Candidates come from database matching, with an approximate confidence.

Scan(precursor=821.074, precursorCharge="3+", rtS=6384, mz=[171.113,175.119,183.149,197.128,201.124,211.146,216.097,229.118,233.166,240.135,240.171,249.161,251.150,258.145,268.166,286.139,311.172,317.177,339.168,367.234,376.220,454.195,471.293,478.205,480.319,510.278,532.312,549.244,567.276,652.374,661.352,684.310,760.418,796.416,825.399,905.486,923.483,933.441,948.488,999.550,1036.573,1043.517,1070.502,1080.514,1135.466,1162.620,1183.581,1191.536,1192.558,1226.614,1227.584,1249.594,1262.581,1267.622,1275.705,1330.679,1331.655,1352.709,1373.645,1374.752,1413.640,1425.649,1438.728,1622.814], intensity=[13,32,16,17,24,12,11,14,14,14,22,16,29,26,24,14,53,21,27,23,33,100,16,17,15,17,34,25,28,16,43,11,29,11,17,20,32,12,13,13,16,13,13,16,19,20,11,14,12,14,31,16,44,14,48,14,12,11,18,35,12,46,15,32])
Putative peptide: [-17.0265]-QGGIDLFPQHDAYLYVEGVTQK
Confidence in the match: 99%
Alternative assignments: none
Modifications: cyclisation to pyroglutamate on the N-terminus
Calculated mass: 2460.1961 Da
Matched intensity: 43%
Source protein: CASC1 C-terminal domain-containing protein (g.5123, A0A1B6FPG4)
Protein positions: 575-596
Observed mass: 2460.200 Da
Peak labels: 258.145 (y2-17); 286.139 (int(GID)); 311.172 (a4); 339.168 (b4); 376.220 (y3); 454.195 (b5); 478.205 (int(PQHD)); 510.278 (y9-17^2+); 532.312 (y5); 549.244 (int(PQHDA)); 567.276 (b6); 661.352 (y6); 760.418 (y7); 905.486 (y8-18); 923.483 (y8); 1036.573 (y9); 1191.536 (b11); 1262.581 (b12); 1425.649 (b13)

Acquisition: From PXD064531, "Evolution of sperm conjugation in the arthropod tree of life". Protease: trypsin. Instrument for these spectra: Orbitrap Fusion Lumos.